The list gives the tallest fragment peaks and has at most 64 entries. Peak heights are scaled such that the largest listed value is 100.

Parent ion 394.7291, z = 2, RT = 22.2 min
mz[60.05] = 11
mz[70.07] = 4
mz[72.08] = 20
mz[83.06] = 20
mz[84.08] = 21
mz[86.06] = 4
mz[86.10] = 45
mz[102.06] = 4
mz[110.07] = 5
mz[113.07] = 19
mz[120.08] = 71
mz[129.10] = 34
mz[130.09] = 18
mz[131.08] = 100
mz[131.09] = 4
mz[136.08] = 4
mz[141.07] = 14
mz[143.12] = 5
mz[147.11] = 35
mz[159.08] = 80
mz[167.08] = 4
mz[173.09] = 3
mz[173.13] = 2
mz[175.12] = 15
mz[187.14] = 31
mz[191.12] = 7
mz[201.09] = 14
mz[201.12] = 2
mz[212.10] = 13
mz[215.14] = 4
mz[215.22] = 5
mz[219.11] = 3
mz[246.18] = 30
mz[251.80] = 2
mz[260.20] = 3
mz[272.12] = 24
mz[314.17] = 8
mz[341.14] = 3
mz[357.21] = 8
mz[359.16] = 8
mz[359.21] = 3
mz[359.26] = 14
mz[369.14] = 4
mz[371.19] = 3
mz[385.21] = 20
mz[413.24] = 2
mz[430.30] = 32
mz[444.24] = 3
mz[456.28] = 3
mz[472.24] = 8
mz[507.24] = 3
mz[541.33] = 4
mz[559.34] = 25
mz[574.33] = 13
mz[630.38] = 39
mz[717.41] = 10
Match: ASAEALVK, 99%
Calculated monoisotopic mass: 787.4440 Da; Error: -0.4 ppm; Bonds covered: 7 of 7; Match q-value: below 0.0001; Residues the ladder does not order: none
What each peak is: 60.05 (imm. S); 72.08 (imm. V); 84.08 (imm. K-NH3); 86.10 (imm. L/I); 102.06 (imm. E); 129.10 (y_1-H2O); 130.09 (y_1-NH3); 131.08 (a_2); 141.07 (b_2-H2O); 147.11 (y_1); 159.08 (b_2); 173.09 (AE-CO internal); 201.09 (AE internal); 212.10 (b_3-H2O); 246.18 (y_2); 272.12 (AEA internal); 314.17 (EAL internal); 341.14 (b_4-H2O); 359.16 (b_4); 359.21 (y_7(2+)); 359.26 (y_3); 385.21 (AEAL internal); 413.24 (EALV internal); 430.30 (y_4); 541.33 (y_5-H2O); 559.34 (y_5); 630.38 (y_6); 717.41 (y_7)

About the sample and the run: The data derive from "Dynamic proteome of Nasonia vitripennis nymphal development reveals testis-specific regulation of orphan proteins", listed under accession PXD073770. Source organism: Nasonia vitripennis. Digest: trypsin. MS used: Q Exactive HF.